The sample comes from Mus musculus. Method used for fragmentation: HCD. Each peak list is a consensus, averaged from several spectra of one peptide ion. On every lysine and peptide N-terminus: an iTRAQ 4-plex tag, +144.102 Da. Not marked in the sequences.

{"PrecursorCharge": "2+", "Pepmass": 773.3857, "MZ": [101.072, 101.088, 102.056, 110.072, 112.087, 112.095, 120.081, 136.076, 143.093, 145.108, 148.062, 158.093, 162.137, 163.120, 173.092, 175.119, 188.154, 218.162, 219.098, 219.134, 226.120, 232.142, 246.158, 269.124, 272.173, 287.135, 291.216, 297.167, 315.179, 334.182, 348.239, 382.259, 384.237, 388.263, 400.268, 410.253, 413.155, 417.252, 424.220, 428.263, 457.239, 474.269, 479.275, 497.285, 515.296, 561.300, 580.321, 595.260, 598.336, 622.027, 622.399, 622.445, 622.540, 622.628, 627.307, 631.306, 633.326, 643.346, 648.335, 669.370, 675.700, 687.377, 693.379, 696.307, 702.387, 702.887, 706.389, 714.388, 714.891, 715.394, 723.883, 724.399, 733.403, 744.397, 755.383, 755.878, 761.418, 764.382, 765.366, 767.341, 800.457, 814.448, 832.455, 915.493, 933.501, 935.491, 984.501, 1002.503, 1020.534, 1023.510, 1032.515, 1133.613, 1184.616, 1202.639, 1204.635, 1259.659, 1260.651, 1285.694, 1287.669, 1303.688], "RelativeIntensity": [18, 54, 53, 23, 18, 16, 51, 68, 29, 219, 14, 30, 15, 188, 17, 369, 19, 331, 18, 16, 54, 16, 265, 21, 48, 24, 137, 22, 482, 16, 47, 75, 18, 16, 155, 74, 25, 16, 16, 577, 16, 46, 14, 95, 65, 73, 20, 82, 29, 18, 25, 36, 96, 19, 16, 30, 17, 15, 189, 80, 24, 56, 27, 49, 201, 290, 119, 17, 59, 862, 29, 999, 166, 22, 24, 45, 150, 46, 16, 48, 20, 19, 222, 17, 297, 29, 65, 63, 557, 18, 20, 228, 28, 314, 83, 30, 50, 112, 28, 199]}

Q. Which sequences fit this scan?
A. TS[+79.9663]LSTALSSGLER - high

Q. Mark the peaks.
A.
imm(E) 102.056
imm(R-NH3) 112.087
whole tag 145.108
y1-NH3+ 158.093
int(TA) 173.092
y1+ 175.119
a1+ 218.162
b1+ 246.158
y2-NH3+ 287.135
b2-H3PO4+ 315.179
b2+ 413.155
b3-H3PO4+ 428.263
y4-NH3+ 457.239
y4+ 474.269
b4-H3PO4+ 515.296
y5+ 561.300
b4-H2O+ 595.260
y6-NH3+ 631.306
y6+ 648.335
b6-H3PO4+ 687.377
b5-H2O+ 696.307
p-H3PO4++ 724.399
y7-NH3+ 744.397
y7+ 761.418
p-H2O++ 764.382
b6-H2O+ 767.341
y8-H2O+ 814.448
y8+ 832.455
y9-H2O+ 915.493
y9+ 933.501
y10+ 1020.534
y11+ 1133.613
y12-H3PO4+ 1202.639

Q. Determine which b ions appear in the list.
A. b1 and b2.

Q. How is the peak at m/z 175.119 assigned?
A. The identity of the m/z 175.119 peak is y1+: the last residue (R), charge 1+.

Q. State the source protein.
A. Rab11 family-interacting protein 5 (Rab11fip5, Q8R361), residues 538 to 550.